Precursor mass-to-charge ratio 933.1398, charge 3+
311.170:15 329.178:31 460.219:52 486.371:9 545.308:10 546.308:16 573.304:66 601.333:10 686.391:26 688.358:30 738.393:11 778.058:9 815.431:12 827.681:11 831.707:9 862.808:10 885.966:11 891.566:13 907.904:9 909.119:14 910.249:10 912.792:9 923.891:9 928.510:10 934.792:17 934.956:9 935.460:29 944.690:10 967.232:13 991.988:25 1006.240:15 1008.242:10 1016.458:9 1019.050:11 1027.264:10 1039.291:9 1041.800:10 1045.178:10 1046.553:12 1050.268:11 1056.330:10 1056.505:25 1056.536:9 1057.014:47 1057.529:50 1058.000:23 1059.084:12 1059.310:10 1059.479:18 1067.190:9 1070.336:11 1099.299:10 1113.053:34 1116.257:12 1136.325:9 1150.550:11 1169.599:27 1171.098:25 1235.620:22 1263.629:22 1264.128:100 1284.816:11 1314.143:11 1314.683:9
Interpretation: [Carbamidomethyl]-ITGMLLEIDNSELLHMLESPESLR
Probability correct: 0.40
Alternatives: something unlisted - 0.60
Precursor neutral mass: 2796.398 Da
Fragment ions:
573.304,b5
460.219,b4
1057.014,y18²⁺ 13C
1113.053,y19²⁺
329.178,b3
688.358,y6
935.460,y16²⁺
1169.599,y20²⁺
686.391,b6
1056.505,y18²⁺
991.988,y17²⁺
1263.629,y22²⁺
311.170,b3-H2O
815.431,b7
1314.143,y23²⁺
928.510,b8
545.308,a5
601.333,y5

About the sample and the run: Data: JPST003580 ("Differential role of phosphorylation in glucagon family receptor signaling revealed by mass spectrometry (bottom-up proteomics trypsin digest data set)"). Organism of origin: Homo sapiens. The peptides result from digestion with trypsin.